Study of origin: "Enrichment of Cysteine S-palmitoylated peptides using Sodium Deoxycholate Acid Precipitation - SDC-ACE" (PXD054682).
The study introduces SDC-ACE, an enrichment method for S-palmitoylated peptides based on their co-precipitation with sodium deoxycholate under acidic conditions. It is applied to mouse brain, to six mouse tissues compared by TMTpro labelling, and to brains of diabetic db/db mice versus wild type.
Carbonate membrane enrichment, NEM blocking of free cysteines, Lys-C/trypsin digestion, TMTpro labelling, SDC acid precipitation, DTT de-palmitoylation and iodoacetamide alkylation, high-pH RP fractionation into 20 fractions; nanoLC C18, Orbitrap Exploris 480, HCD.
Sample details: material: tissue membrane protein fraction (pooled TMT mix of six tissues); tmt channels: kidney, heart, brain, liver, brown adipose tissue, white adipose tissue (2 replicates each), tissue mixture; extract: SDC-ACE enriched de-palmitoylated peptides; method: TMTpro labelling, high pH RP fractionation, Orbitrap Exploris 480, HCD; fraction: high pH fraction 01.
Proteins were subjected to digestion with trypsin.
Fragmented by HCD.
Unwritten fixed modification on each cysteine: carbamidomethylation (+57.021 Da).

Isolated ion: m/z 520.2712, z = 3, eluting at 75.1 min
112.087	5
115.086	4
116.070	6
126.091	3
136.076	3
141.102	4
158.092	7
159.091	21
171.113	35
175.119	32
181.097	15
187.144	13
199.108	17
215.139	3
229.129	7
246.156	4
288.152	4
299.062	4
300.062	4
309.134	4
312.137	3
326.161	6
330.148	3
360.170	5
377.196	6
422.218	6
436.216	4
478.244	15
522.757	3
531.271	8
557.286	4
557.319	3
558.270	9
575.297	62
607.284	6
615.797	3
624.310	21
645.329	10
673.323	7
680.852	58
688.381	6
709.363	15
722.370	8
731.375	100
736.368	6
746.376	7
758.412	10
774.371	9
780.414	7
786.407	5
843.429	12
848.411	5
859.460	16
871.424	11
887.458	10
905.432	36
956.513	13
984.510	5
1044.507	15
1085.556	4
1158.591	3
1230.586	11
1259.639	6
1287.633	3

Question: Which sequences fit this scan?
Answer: PTLWRGCIPTMAR
Confidence: 99%
Close rivals: n/a

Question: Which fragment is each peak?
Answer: 175.119 y1 +R | 246.156 y2 +A | 377.196 y3 +M | 478.244 y4 +T | 575.297 y5 +P | 288.152 y5^2 | 688.381 y6 +I | 848.411 y7 +C | 905.432 y8 +G | 531.271 y9^2 +R | 624.310 y10^2 +W | 680.852 y11^2 +L | 731.375 y12^2 +T | 199.108 b2 +PT | 871.424 b7 | 436.216 b7^2 | 984.510 b8 +I | 158.092 y1-17 | 229.129 y2-17 | 360.170 y3-17 | 557.286 y5-18 | 558.270 y5-17 | 1044.507 y9-17 | 522.757 y9-17^2 | 1230.586 y10-17 | 615.797 y10-17^2 | 722.370 y12-18^2 | 181.097 b2-18 | 171.113 a2 | 843.429 a7 | 956.513 a8 | 187.144 int TL-28 | 215.139 int TL | 312.137 int PTM-18 | 330.148 int PTM | 557.319 int TLWR | 112.087 imm R-17 | 159.091 imm W

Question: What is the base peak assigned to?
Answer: m/z 731.375 represents y12^2, namely the last 12 residues (TLWRGCIPTMAR), charge 2+.

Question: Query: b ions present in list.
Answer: b2, b7 and b8.

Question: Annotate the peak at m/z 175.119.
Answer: m/z 175.119 is due to y1, that is, the last residue (R), charge 1+.

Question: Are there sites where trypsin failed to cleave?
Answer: 1, on the C-terminal side of R5.